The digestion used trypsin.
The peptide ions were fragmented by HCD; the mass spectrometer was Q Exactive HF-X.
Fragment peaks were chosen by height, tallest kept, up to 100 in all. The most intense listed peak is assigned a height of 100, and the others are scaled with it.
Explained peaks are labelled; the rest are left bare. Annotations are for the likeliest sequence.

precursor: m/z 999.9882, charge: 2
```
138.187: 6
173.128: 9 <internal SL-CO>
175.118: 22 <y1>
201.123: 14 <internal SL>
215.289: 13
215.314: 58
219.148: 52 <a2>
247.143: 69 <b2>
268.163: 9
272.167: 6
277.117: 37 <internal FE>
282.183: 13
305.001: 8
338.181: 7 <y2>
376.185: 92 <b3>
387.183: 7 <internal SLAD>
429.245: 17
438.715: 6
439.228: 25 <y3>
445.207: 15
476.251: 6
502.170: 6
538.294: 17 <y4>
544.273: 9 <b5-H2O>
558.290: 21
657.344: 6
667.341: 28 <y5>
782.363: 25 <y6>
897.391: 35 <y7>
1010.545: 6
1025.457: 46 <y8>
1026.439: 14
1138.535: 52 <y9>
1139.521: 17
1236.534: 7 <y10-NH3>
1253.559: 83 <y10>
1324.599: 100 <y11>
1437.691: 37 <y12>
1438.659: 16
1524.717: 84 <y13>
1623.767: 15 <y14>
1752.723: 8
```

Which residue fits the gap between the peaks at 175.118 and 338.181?
The gap amounts to 163.063; the matching residue is tyrosine (Y) at residue mass 163.063.

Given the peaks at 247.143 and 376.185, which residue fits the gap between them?
Gap 129.042: glutamate (E), residue mass 129.043.

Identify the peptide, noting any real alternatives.
1) VFEVSLADLQDDEVTYR (very high)

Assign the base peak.
m/z 1324.599, ion y11, the last 11 residues (ADLQDDEVTYR), charge 1+.

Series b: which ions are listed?
b2 and b3.

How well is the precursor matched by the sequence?
The deviation from the calculated m/z of 999.9864 is +1.8 ppm.

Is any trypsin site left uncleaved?
Zero.